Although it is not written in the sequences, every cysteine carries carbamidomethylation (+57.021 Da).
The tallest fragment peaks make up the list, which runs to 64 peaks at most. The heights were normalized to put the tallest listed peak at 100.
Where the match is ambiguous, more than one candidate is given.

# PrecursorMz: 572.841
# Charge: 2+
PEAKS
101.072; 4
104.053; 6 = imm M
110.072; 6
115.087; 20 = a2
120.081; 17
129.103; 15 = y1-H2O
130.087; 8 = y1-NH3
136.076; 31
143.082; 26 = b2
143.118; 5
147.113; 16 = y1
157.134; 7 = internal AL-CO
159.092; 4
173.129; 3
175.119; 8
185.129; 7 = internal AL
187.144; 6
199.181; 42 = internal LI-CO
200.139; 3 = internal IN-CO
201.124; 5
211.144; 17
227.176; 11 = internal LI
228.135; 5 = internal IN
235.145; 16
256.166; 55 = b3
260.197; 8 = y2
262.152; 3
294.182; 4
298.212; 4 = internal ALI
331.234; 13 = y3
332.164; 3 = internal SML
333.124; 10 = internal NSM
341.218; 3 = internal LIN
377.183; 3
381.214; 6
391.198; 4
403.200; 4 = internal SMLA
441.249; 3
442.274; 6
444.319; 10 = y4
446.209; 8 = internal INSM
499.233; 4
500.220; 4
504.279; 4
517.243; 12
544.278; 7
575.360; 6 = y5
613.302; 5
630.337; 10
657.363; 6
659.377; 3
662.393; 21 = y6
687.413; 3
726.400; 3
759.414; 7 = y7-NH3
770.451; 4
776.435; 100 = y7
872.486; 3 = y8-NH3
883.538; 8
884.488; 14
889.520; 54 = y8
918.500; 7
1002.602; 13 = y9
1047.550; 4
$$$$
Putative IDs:
#1 AALINSMLALK (confidence 99%)
Modifications: none
Elemental formula: C51H93N13O14S
Calculated mass: 1143.6686 Da
Matched intensity: 66%
Bonds covered: 9 of 10
Taxon: Trypanosoma brucei
Observed mass: 1143.667 Da
Residues whose order the peaks leave open: none

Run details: Source organism: Trypanosoma brucei. The study asks which proteins lie close to the flagellar tip protein CARP3, which is needed for social motility and tsetse fly salivary gland colonization in Trypanosoma brucei. The enzyme used for digestion was trypsin. Acquisition instrument: Q Exactive. These are deconvoluted peaks, so an ion of higher charge, the precursor included, can appear at its 1+ m/z.